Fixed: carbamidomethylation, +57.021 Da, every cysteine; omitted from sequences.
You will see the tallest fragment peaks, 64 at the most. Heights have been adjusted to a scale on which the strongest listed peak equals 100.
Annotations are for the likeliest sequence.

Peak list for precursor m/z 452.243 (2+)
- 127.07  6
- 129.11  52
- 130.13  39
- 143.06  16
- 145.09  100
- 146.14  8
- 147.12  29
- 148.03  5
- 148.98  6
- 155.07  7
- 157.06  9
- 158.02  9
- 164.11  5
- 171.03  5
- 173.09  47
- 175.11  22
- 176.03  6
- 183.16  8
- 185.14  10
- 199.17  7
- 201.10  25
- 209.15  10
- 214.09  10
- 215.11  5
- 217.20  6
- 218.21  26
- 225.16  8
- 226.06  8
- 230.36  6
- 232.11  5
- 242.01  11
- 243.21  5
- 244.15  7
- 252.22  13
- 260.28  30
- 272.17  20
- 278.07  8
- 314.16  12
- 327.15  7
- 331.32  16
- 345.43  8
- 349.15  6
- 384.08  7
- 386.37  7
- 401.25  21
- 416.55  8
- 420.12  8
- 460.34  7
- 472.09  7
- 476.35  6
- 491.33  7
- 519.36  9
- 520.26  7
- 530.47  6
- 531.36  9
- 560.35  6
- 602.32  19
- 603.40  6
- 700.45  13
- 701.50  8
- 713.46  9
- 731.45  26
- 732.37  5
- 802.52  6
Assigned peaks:
ion	m/z
a2	145.09
y1-H2O	129.11
b2	173.09
y1	147.12
y7	731.45
y2	218.21
y2-NH3	201.10
y6	602.32
y3	331.32
y3-NH3	314.16
y7-H2O	713.46
y5	531.36
y4	460.34
b2-H2O	155.07
y8	802.52
y6 iso1	603.40
y7 iso1	732.37
Possible identities:
  TAEAAEIAK - 0.99
Modified residues: none
Chemical formula: C38H66N10O15
Calculated mass: 902.4709 Da
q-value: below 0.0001
Protein's organism: Mycolicibacterium smegmatis
Observed mass: 902.471 Da
Order taken from the database: none

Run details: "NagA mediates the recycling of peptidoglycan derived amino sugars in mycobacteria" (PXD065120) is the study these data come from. The material is from Mycolicibacterium smegmatis. The digestion used trypsin. Data were collected on Orbitrap Fusion. The fragment scans are low resolution (about ±0.5 m/z).